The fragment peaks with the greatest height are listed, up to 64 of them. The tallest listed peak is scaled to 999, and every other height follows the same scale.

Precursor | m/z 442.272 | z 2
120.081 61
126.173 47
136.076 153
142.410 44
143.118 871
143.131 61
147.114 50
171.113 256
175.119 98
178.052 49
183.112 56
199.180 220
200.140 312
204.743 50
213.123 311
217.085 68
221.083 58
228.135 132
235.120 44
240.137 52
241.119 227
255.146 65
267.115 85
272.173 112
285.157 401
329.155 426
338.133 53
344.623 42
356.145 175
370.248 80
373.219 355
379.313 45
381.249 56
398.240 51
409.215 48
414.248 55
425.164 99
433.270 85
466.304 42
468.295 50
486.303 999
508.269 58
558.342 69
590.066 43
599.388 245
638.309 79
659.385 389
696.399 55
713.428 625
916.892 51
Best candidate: GINIITPR
How sure: 99%
Theoretical neutral mass: 882.5287 Da | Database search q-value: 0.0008 | Protein match: Large subunit GTPase 1 homolog (LSG1, Q9H089) | Organism: Homo sapiens | Cleavage: one end was not made by the enzyme
Peaks accounted for: y4+ (486.30); a2+ (143.12); y6+ (713.43); b3+ (285.16); y3+ (373.22); IN-CO internal (200.14); b2+ (171.11); y5+ (599.39); IN internal (228.14); y2+ (272.17); y1+ (175.12); precursor-H2O++ (433.27); y2-NH3+ (255.15); y6-NH3+ (696.40); b4+ (398.24); y4-H2O+ (468.30)

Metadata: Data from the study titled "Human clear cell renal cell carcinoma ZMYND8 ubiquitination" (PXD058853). Organism(s): Homo sapiens. Experimental condition: strain: HEK293T; material: cell lysate immunoprecipitate; genotype: overexpression of tagged ZMYND8, ubiquitin and SPOP. Enzyme used for proteolysis: trypsin. The experiment used LTQ Orbitrap Elite as its mass spectrometer. The peak lists were processed by MaxQuant, which moves fragments of known charge to their 1+ m/z.